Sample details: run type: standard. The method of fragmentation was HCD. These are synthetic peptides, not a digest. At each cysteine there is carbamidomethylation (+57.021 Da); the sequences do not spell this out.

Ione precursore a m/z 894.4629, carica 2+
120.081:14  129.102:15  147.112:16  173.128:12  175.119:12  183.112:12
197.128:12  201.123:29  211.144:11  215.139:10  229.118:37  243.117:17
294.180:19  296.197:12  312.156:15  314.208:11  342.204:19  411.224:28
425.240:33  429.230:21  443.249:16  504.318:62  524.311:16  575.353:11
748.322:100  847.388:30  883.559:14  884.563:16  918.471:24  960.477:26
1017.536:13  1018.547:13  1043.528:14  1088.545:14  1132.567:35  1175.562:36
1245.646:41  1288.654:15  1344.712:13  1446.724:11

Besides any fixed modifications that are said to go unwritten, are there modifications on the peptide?
No modification to report.

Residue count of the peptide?
Residues: 16.

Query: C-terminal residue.
Arginine, R.

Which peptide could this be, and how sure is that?
EVLSALSQLVPCVGCR
Estimated confidence: confident, 99%
Also possible: -

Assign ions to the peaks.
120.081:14 [none]  129.102:15 [none]  147.112:16 [none]  173.128:12 [none]  175.119:12 [y1]  183.112:12 [none]
197.128:12 [int. VP]  201.123:29 [a2]  211.144:11 [none]  215.139:10 [none]  229.118:37 [b2]  243.117:17 [none]
294.180:19 [none]  296.197:12 [none]  312.156:15 [none]  314.208:11 [a3]  342.204:19 [b3]  411.224:28 [b4-H2O]
425.240:33 [none]  429.230:21 [b4]  443.249:16 [none]  504.318:62 [none]  524.311:16 [none]  575.353:11 [none]
748.322:100 [y6]  847.388:30 [y7]  883.559:14 [none]  884.563:16 [none]  918.471:24 [none]  960.477:26 [y8]
1017.536:13 [none]  1018.547:13 [none]  1043.528:14 [none]  1088.545:14 [y9]  1132.567:35 [none]  1175.562:36 [y10]
1245.646:41 [none]  1288.654:15 [y11]  1344.712:13 [none]  1446.724:11 [y13]

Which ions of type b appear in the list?
b2, b3 and b4.

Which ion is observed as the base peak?
The m/z 748.322 peak is y6, meaning the last 6 residues (PCVGCR), charge 1+.